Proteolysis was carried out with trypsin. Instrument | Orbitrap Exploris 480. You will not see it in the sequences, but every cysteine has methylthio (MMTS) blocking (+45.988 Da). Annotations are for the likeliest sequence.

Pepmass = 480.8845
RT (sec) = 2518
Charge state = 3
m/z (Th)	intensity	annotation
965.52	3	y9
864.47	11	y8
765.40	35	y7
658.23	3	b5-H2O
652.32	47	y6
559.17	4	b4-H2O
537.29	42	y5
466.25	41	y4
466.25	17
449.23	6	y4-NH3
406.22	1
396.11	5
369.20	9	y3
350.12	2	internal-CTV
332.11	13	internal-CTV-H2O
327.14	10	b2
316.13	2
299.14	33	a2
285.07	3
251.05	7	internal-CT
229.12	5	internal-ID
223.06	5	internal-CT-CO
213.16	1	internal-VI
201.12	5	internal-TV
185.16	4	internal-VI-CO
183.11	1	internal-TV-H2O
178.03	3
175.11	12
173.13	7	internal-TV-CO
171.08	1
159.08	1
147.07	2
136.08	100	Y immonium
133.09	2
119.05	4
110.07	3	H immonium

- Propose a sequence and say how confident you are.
  YYCTVIDAPGHR
Est. probability: 99%
Close rivals: nothing close